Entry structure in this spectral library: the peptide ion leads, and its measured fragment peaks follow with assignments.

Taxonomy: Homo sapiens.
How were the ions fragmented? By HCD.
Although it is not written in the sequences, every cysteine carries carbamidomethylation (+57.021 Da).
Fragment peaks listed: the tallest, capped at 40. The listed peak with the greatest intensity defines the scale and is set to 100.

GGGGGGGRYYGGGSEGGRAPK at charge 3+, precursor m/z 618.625
[
1. picco 585.346: 100 y6+
2. picco 115.050: 77 b2+
3. picco 870.414: 61 y19++
4. picco 841.900: 54 y18++
5. picco 714.387: 49 y7+
6. picco 813.395: 46 y17++
7. picco 172.071: 46 b3+
8. picco 136.076: 38 imm. Y
9. picco 972.485: 28 y11+
10. picco 586.358: 27
11. picco 127.050: 25
12. picco 801.443: 25
13. picco 882.412: 24
14. picco 715.404: 23
15. picco 184.072: 23
16. picco 229.094: 23 b4+
17. picco 599.962: 22
18. picco 201.098: 20 a4+
19. picco 244.166: 20 y2+
20. picco 784.902: 20
21. picco 996.463: 20
22. picco 1053.486: 20
23. picco 102.055: 19 imm. E
24. picco 939.430: 19
25. picco 241.094: 18
26. picco 842.935: 16
27. picco 528.331: 15 y5+
28. picco 802.437: 15
29. picco 147.113: 14 y1+
30. picco 973.520: 14
31. picco 452.684: 14
32. picco 711.341: 14
33. picco 858.472: 14
34. picco 915.483: 13
35. picco 486.756: 13 y11++
36. picco 580.619: 13
37. picco 401.219: 13 y8++
38. picco 768.369: 12
39. picco 814.418: 12
40. picco 232.330: 12
]
Conf.: firm

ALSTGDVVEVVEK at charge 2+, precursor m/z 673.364
[
1. picco 157.133: 100 a2+
2. picco 185.128: 57 b2+
3. picco 1161.598: 50 y11+
4. picco 973.518: 45 y9+
5. picco 699.402: 39
6. picco 702.401: 38 y6+
7. picco 189.087: 26 ST internal
8. picco 147.113: 24 y1+
9. picco 201.123: 21 LS internal
10. picco 603.335: 21 y5+
11. picco 801.466: 20 y7+
12. picco 161.092: 20 ST-CO internal
13. picco 1074.570: 20 y10+
14. picco 199.107: 17
15. picco 272.159: 16 b3+
16. picco 129.102: 15 y1-H2O+
17. picco 563.294: 14
18. picco 173.128: 14 LS-CO internal
19. picco 375.224: 13 y3+
20. picco 515.319: 13
21. picco 916.500: 13 y8+
22. picco 197.128: 13
23. picco 217.082: 12
24. picco 474.293: 12 y4+
25. picco 171.076: 12 ST-H2O internal
26. picco 330.166: 12
27. picco 169.134: 11
28. picco 130.086: 11 y1-NH3+
29. picco 276.155: 11 y2+
30. picco 258.108: 10
31. picco 800.453: 10
32. picco 355.199: 9 b4-H2O+
33. picco 254.150: 9 b3-H2O+
34. picco 116.071: 9
35. picco 258.144: 8 y2-H2O+
36. picco 599.301: 8
37. picco 361.133: 8 STGD internal
38. picco 735.909: 8
39. picco 185.091: 7
40. picco 143.081: 7
]
Conf.: firm

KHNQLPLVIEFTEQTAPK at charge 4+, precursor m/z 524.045
[
1. picco 120.082: 100 imm. F
2. picco 244.168: 58 y2+
3. picco 129.104: 48 y1-H2O+
4. picco 465.783: 43 b8++
5. picco 211.146: 41 LP internal
6. picco 416.252: 33 y4+
7. picco 183.151: 33 LP-CO internal
8. picco 493.256: 30 HNQL internal
9. picco 673.357: 29 y6+
10. picco 822.441: 29
11. picco 288.668: 24
12. picco 544.310: 21 y5+
13. picco 226.157: 21 y2-H2O+
14. picco 310.216: 21 PLV internal
15. picco 930.568: 20 b8+
16. picco 147.114: 20 y1+
17. picco 774.408: 18 y7+
18. picco 136.077: 17
19. picco 199.182: 17
20. picco 522.326: 17 b9++
21. picco 527.286: 17 y5-NH3+
22. picco 185.167: 17
23. picco 243.136: 16 IE internal
24. picco 516.309: 15
25. picco 315.206: 15 y3+
26. picco 586.850: 15 b10++
27. picco 130.088: 14 y1-NH3+
28. picco 703.396: 13
29. picco 359.707: 13 b6++
30. picco 362.160: 13
31. picco 297.182: 13
32. picco 409.240: 12
33. picco 432.751: 12
34. picco 451.785: 11
35. picco 831.493: 11 b7+
36. picco 280.155: 11
37. picco 182.083: 11
38. picco 215.141: 11 IE-CO internal
39. picco 655.351: 11 y6-H2O+
40. picco 303.167: 10
]
Conf.: firm

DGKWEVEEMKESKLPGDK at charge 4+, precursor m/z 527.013
[
1. picco 416.215: 100 y4+
2. picco 616.277: 32 b5+
3. picco 319.162: 29 y3+
4. picco 173.129: 23
5. picco 270.109: 20 PGD internal
6. picco 262.140: 18 y2+
7. picco 715.343: 15 b6+
8. picco 159.092: 15 imm. W
9. picco 288.117: 13
10. picco 529.299: 13 y5+
11. picco 283.141: 13 b3-H2O+
12. picco 147.113: 12 y1+
13. picco 873.466: 12 y8+
14. picco 201.125: 12 EV-CO internal
15. picco 487.230: 11 b4+
16. picco 707.384: 11
17. picco 208.611: 11 y4++
18. picco 398.206: 10 y4-H2O+
19. picco 186.124: 10 GK internal
20. picco 695.848: 9 y12++
21. picco 544.321: 8
22. picco 316.130: 8 WE internal
23. picco 340.162: 7
24. picco 170.060: 7
25. picco 473.278: 7
26. picco 687.346: 7 a6+
27. picco 957.478: 7
28. picco 185.128: 7
29. picco 588.281: 6 a5+
30. picco 844.419: 6
31. picco 744.425: 6 y7+
32. picco 259.093: 6 EE internal
33. picco 229.119: 6 EV internal
34. picco 469.217: 6 b4-H2O+
35. picco 482.298: 6
36. picco 260.143: 6 MK internal
37. picco 226.119: 6
38. picco 155.082: 5 PG internal
39. picco 301.152: 5 b3+
40. picco 697.335: 5 b6-H2O+
]
Conf.: firm

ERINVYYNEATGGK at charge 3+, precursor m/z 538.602
[
1. picco 136.076: 100 imm. Y
2. picco 612.346: 40 b5+
3. picco 147.113: 37 y1+
4. picco 129.102: 33 y1-H2O+
5. picco 173.128: 32
6. picco 708.385: 30
7. picco 201.123: 24
8. picco 775.407: 21 b6+
9. picco 676.321: 20 y7+
10. picco 839.385: 19 y8+
11. picco 130.086: 19 y1-NH3+
12. picco 584.359: 17
13. picco 513.277: 17 b4+
14. picco 120.081: 15
15. picco 758.907: 15
16. picco 800.365: 13
17. picco 690.408: 12
18. picco 261.155: 12 y3+
19. picco 101.071: 12
20. picco 494.266: 12
21. picco 242.149: 11
22. picco 102.055: 11 a1+
23. picco 657.860: 11
24. picco 601.314: 10
25. picco 433.239: 10 y5+
26. picco 928.420: 10
27. picco 143.118: 10
28. picco 185.164: 10
29. picco 362.203: 10 y4+
30. picco 562.284: 9 y6+
31. picco 645.325: 9
32. picco 788.463: 9
33. picco 187.144: 9
34. picco 197.128: 9
35. picco 110.071: 8
36. picco 215.139: 8
37. picco 244.166: 8
38. picco 216.097: 8 TGG internal
39. picco 204.134: 8 y2+
40. picco 243.131: 7
]
Conf.: firm